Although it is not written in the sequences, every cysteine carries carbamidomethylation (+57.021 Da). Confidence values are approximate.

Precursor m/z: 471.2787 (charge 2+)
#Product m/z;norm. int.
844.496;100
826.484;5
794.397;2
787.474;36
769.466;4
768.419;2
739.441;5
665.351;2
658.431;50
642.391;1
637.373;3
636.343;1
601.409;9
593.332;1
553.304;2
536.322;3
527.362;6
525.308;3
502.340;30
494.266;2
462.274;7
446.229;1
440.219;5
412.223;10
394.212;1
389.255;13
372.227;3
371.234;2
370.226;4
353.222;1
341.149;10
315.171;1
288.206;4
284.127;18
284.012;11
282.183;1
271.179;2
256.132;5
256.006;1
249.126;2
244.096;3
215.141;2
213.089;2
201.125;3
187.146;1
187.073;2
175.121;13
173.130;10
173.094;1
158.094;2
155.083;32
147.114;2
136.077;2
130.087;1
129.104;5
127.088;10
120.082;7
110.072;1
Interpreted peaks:
y(1) +R	175.121
y(2) +L	288.206
y(3) +T	389.255
y(4) +L	502.340
y(5) +V	601.409
y(6) +G	658.431
y(7) +E	787.474
y(8) +G	844.496
b(2) +PG	155.083
b(3) +E	284.127
b(4) +G	341.149
b(5) +V	440.219
b(6) +L	553.304
y(1)-NH3	158.094
y(2)-NH3	271.179
y(3)-NH3	372.227
y(7)-H2O	769.466
y(8)-H2O	826.484
b(7)-H2O	636.343
a(2)	127.088
a(3)	256.132
a(5)	412.223
a(6)	525.308
p-H2O^2	462.274
int(GE)	187.073
int(LT-CO)	187.146
int(LT)	215.141
int(GEG)	244.096
int(GVLT)	371.234
Putative IDs:
1) PGEGVLTLR, probability 99%
Elemental formula: C41H72N12O13; Precursor error: +9.2 ppm; Share of listed intensity explained: 82%; Bonds covered: 8 of 8; Precursor neutral mass: 940.543 Da; Order not fixed by the main ion series: none

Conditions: The sample was sourced from Homo sapiens. Spectra were acquired by HCD fragmentation.